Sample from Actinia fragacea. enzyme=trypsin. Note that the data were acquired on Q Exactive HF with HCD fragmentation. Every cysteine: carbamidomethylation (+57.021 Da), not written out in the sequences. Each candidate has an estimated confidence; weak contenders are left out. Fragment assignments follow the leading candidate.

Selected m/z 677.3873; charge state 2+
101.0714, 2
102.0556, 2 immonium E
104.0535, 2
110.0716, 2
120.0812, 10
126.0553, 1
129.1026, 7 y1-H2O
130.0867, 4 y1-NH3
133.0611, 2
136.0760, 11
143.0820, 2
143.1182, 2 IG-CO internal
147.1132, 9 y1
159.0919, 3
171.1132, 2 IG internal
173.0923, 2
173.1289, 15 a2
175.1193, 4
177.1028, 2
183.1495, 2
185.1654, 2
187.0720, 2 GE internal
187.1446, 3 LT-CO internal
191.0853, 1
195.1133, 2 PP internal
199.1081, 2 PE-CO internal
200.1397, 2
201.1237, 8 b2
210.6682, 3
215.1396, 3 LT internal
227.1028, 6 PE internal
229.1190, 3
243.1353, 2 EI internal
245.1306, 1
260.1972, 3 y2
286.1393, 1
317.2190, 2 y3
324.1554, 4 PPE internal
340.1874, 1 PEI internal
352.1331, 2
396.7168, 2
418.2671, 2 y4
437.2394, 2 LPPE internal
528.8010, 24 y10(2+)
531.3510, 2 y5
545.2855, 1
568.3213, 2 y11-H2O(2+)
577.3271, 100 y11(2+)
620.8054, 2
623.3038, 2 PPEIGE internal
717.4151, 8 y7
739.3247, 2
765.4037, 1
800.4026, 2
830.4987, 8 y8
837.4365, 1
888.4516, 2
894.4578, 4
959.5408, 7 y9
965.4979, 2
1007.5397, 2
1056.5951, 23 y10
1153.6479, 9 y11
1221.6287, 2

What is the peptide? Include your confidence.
{"SLPPEIGELTGLK": "99%"}

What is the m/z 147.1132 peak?
At m/z 147.1132: y1, corresponding to the last residue (K), charge 1+.

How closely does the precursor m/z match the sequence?
Theoretical m/z = 677.3848, thus error = +3.6 ppm.

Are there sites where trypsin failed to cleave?
None were missed.

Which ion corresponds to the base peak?
Ion: y11(2+). m/z: 577.3271. Corresponds to the last 11 residues (PPEIGELTGLK), charge 2+.